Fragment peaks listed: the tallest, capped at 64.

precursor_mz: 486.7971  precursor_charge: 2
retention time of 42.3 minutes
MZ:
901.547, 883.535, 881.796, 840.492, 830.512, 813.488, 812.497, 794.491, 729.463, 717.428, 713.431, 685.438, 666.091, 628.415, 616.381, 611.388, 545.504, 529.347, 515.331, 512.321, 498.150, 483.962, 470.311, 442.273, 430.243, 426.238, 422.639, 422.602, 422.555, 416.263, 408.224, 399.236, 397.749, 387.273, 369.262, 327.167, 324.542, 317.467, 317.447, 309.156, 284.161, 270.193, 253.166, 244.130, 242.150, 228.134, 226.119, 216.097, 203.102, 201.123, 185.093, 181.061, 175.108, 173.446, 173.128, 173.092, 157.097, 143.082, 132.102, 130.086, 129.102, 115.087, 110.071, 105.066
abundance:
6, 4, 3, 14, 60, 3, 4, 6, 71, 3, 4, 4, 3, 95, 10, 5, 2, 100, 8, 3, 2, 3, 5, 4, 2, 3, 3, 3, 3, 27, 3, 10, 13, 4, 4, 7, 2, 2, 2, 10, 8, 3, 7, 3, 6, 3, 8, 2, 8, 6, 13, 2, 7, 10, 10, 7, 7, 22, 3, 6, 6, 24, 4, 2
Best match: AATTVLRQL
P(correct): 99%
Lower-ranked matches: none close
Elemental formula: C42H77N13O13; Theoretical neutral mass: 971.5764 Da; Precursor mass error: +3.4 ppm; From protein: REST corepressor 1 (RCOR1, Q9UKL0); Residues: 333-341; Stretches of unproven order: none
Fragment assignments: 115.09 = a2 | 132.10 = y1 | 143.08 = b2 | 173.09 = internal AT | 173.13 = internal TV-CO | 175.11 = internal TT-CO | 185.09 = internal TT-H2O | 201.12 = internal TV | 203.10 = internal TT | 226.12 = b3-H2O | 242.15 = y2-H2O | 244.13 = b3 | 270.19 = internal LR | 327.17 = b4-H2O | 369.26 = internal VLR | 399.24 = y3-NH3 | 416.26 = y3 | 426.24 = b5-H2O | 442.27 = y8-H2O++ | 470.31 = internal TVLR | 512.32 = y4-NH3 | 529.35 = y4 | 611.39 = y5-NH3 | 628.42 = y5 | 685.44 = a7 | 713.43 = b7 | 729.46 = y6 | 812.50 = y7-H2O | 813.49 = y7-NH3 | 830.51 = y7 | 883.54 = y8-H2O | 901.55 = y8

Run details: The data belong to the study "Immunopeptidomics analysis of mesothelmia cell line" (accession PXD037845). organism=Homo sapiens. Prep note: protease digestion skipped. Acquisition was done on Orbitrap Fusion.